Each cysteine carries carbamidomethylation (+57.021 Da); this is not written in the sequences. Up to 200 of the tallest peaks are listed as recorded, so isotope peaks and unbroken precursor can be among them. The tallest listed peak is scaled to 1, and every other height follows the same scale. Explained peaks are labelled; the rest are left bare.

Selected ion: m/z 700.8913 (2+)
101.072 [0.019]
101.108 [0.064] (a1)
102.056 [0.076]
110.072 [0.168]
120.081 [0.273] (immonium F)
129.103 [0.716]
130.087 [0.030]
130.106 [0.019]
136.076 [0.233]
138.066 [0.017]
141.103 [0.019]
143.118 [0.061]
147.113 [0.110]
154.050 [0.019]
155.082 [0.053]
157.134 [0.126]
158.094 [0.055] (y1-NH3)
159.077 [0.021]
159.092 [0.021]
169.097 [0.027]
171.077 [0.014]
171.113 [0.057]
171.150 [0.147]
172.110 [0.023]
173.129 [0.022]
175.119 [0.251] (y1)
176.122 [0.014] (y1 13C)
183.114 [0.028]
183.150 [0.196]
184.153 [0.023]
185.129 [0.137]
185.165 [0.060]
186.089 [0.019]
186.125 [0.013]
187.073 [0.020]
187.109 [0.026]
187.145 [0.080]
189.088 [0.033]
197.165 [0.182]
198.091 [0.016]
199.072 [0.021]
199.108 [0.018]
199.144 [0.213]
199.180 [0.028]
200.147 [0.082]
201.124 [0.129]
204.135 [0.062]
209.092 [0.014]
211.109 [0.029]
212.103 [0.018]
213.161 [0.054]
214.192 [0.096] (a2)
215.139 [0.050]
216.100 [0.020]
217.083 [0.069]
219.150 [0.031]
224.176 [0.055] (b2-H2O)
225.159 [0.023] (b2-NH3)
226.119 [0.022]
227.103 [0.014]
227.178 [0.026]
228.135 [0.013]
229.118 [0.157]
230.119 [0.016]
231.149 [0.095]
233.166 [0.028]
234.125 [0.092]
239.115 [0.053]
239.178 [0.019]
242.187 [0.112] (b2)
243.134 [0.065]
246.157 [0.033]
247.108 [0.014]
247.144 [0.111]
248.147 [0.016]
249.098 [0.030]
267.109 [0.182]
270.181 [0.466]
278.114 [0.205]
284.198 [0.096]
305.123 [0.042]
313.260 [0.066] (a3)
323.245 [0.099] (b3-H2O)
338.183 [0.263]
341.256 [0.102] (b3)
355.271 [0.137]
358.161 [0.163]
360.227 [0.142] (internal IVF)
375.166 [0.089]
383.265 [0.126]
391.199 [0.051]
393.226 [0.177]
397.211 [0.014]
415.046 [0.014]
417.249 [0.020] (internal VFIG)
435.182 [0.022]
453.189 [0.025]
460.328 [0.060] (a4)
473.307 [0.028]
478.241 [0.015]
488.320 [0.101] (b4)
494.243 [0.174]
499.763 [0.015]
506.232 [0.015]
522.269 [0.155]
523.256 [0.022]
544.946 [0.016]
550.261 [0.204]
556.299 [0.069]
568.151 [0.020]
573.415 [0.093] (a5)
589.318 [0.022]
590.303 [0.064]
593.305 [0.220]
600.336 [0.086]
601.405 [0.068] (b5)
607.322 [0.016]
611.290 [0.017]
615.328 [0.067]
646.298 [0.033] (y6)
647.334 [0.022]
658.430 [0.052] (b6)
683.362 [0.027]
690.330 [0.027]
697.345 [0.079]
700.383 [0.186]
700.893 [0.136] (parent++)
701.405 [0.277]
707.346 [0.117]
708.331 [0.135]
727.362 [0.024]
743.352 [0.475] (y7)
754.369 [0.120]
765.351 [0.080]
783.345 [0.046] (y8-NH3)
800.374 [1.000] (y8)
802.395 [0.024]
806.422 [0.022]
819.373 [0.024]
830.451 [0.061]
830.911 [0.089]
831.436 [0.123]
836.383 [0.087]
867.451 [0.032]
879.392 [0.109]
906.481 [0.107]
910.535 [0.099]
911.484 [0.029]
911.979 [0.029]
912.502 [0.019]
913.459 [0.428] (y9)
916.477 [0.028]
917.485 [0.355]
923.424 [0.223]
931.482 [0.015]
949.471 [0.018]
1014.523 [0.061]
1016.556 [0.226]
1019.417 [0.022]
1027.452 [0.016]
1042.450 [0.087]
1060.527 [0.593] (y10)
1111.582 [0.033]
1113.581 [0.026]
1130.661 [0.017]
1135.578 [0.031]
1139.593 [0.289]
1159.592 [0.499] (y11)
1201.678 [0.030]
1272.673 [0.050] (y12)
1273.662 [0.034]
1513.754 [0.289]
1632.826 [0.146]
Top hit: KIVFIGPPGS[Formyl]AMR
Est. probability: 80%
Measured neutral mass: 1399.768 Da

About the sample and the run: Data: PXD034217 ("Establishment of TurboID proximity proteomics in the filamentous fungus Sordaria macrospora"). Biological source: Sordaria macrospora. Sample details: material: mycelium; medium: Sordaria Westergaard's medium with 50 nM biotin and 40 mg/L arginine; time: 4 days growth; treatment: biotin boost 10 µM, 30 min; extract: biotin affinity purification (Strep-Tactin). Proteolysis was carried out with trypsin. The measurements were made on Q Exactive HF. Multiply charged fragments may be listed at their singly charged m/z, since the data were charge-deconvoluted.